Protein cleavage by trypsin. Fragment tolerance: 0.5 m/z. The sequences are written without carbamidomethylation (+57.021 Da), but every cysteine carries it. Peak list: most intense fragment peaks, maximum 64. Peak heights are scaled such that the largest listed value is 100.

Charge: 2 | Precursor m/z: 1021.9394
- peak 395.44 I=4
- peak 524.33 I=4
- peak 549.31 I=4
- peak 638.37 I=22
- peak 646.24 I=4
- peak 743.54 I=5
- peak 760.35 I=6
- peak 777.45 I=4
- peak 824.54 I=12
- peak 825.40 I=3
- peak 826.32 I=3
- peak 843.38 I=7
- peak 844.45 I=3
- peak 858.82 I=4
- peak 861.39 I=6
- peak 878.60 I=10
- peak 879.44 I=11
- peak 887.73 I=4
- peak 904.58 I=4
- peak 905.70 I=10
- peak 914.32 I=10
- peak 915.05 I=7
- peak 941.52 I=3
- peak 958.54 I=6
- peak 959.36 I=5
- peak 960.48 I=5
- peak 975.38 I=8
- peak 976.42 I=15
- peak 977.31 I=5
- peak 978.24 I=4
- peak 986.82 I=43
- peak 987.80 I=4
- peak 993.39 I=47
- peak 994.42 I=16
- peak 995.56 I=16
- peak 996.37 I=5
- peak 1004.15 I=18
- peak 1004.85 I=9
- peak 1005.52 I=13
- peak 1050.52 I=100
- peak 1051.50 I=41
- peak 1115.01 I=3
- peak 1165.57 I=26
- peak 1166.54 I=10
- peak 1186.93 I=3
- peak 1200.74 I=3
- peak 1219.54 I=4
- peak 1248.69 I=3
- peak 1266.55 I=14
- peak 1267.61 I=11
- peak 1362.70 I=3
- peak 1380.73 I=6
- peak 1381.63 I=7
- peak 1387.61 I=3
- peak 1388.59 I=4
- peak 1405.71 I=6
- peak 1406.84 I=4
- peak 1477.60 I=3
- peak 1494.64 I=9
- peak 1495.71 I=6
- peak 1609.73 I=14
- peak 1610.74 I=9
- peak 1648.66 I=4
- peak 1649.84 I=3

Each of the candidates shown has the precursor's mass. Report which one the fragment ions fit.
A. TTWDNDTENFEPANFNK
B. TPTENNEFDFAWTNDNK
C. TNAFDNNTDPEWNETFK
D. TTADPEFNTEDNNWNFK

The answer is C, TNAFDNNTDPEWNETFK.

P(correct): 0.99
Matched peaks: y8 at 1050.52, b9 at 993.39, y8 M+1 at 1051.50, y9 at 1165.57, y5 at 638.37, b9 M+1 at 994.42, b9-NH3 at 976.42, y10 at 1266.55, y13 at 1609.73, y6 at 824.54, y10 M+1 at 1267.61, b8 or y14(2+) at 878.60, y9 M+1 at 1166.54, y15(2+) at 914.32, y15-H2O(2+) at 905.70, y12 at 1494.64, y13 M+1 at 1610.74, b9-H2O at 975.38, y11 M+1 at 1381.63, b8-NH3 at 861.39, b12 at 1405.71, y12 M+1 at 1495.71, b7-NH3 at 760.35, y11 at 1380.73, b9-NH3 M+1 at 977.31, b7 at 777.45, b11 at 1219.54, y4 at 524.33, b6-NH3 at 646.24, b14 at 1648.66, b12 M+1 at 1406.84, b5 at 549.31, b12-NH3 at 1388.59, y6 M+1 at 825.40, y11-H2O at 1362.70, y12-NH3 at 1477.60, b14 M+1 at 1649.84, b12-H2O at 1387.61, y10-H2O at 1248.69